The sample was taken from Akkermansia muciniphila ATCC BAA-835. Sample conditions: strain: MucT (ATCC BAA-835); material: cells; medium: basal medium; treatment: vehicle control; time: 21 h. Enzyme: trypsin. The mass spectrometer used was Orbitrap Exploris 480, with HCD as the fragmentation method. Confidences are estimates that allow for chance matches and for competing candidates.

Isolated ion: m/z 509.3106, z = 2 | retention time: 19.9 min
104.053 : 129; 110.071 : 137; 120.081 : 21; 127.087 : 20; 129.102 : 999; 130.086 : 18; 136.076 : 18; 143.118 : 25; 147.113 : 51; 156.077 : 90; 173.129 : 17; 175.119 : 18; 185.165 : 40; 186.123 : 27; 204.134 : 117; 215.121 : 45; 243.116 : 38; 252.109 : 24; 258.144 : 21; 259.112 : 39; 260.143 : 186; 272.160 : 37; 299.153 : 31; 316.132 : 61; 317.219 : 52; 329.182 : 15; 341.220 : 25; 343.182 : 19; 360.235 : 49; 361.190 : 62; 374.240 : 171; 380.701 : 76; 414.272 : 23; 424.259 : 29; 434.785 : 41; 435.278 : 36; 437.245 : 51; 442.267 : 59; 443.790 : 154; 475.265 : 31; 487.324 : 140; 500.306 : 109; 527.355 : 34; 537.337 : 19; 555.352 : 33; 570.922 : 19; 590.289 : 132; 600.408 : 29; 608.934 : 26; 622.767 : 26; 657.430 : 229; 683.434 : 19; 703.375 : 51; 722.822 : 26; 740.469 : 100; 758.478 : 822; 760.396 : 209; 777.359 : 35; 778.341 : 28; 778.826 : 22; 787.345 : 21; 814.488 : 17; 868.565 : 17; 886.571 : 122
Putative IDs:
  MKTGIIGLGK | high, 99%
Formula: C45H84N12O12S | Theoretical neutral mass: 1016.6052 Da | Bonds covered: 9 of 9 | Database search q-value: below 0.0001 | Observed mass: 1016.607 Da | Order not shown by the fragments: none
Peak labels:
104.053 : 129 (M immonium); 110.071 : 137 (?); 120.081 : 21 (?); 127.087 : 20 (?); 129.102 : 999 (y1-H2O+); 130.086 : 18 (y1-NH3+); 136.076 : 18 (?); 143.118 : 25 (?); 147.113 : 51 (y1+); 156.077 : 90 (?); 173.129 : 17 (?); 175.119 : 18 (?); 185.165 : 40 (?); 186.123 : 27 (y2-H2O+); 204.134 : 117 (y2+); 215.121 : 45 (?); 243.116 : 38 (b2-NH3+); 252.109 : 24 (?); 258.144 : 21 (?); 259.112 : 39 (?); 260.143 : 186 (b2+); 272.160 : 37 (int TGI); 299.153 : 31 (?); 316.132 : 61 (?); 317.219 : 52 (y3+); 329.182 : 15 (?); 341.220 : 25 (int GIIG); 343.182 : 19 (b3-H2O+); 360.235 : 49 (?); 361.190 : 62 (b3+); 374.240 : 171 (y4+); 380.701 : 76 (?); 414.272 : 23 (?); 424.259 : 29 (?); 434.785 : 41 (y9-H2O++); 435.278 : 36 (y9-NH3++); 437.245 : 51 (?); 442.267 : 59 (?); 443.790 : 154 (y9++); 475.265 : 31 (?); 487.324 : 140 (y5+); 500.306 : 109 (precursor-H2O++); 527.355 : 34 (?); 537.337 : 19 (?); 555.352 : 33 (?); 570.922 : 19 (?); 590.289 : 132 (?); 600.408 : 29 (y6+); 608.934 : 26 (?); 622.767 : 26 (?); 657.430 : 229 (y7+); 683.434 : 19 (?); 703.375 : 51 (?); 722.822 : 26 (?); 740.469 : 100 (y8-H2O+); 758.478 : 822 (y8+); 760.396 : 209 (?); 777.359 : 35 (?); 778.341 : 28 (?); 778.826 : 22 (?); 787.345 : 21 (?); 814.488 : 17 (b8+); 868.565 : 17 (y9-H2O+); 886.571 : 122 (y9+)